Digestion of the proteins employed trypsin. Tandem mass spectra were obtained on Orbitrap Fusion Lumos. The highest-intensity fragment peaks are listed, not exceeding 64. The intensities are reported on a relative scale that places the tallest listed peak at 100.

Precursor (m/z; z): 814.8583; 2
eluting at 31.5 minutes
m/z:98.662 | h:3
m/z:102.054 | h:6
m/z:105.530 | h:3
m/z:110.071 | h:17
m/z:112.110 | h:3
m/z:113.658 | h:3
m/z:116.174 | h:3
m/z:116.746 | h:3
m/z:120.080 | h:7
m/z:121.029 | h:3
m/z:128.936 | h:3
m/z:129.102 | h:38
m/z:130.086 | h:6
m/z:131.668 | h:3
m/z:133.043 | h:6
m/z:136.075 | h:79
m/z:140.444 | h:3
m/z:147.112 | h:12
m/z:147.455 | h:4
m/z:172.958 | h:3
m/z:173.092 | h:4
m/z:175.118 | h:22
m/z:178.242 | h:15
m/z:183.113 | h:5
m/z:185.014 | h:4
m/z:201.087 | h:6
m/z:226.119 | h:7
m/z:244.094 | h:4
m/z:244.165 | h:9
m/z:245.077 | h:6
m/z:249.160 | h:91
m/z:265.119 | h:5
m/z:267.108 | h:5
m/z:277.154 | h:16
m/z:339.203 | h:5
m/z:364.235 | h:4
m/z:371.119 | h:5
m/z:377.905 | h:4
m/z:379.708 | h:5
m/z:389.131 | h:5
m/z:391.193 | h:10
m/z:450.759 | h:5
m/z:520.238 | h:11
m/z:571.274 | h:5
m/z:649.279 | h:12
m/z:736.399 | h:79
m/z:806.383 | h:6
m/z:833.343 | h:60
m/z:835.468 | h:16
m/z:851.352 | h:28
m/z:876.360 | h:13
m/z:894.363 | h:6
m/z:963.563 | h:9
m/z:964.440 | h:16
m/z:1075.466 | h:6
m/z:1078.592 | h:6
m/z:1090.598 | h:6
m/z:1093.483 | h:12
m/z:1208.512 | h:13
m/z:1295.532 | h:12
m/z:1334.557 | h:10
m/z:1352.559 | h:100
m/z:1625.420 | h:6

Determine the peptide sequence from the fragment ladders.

Precursor m/z 814.8583, charge 2+, neutral mass 1627.702 Da.

From a start of water plus a proton (19.018), the y ions read from the C-terminal end:
y1 175.118: +156.100 = R
y3 391.193: +216.075 = possibly D + T, or E + S
y4 520.238: +129.045 = E
y5 649.279: +129.041 = E
y ion 851.352: +202.073 = possibly A + M, or D + S
y ion 964.440: +113.088 = L/I
y ion 1093.483: +129.043 = E
y ion 1208.512: +115.029 = D
y ion 1295.532: +87.020 = S
y ion 1352.559: +57.027 = G
Final y -> MH+: 276.15 = possibly L/I + Y

These steps get as far as (276.15 Da)GSDEL(202.073 Da)EE(216.075 Da)R, leaving the gaps open. Each L may be isoleucine.

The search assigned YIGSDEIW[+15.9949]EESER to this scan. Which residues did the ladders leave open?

The gap of 276.15 is YI, calculated 276.147.
The gap of 202.073 is W[+15.9949], calculated 202.074.
The gap of 216.075 is SE, calculated 216.075.
Total: 1627.700 Da calculated, 1627.702 Da from the precursor.

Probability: 0.90
Peak assignments: 1352.559: y11, 249.160: a2, 136.075: imm. Y, 833.343: y6-H2O, 851.352: y6, 175.118: y1, 964.440: y7, 277.154: b2, 1208.512: y9, 1093.483: y8, 649.279: y5, 1295.532: y10, 520.238: y4, 1334.557: y11-H2O, 391.193: y3, 102.054: imm. E, 245.077: internal DE, 1075.466: y8-H2O, 389.131: internal GSDE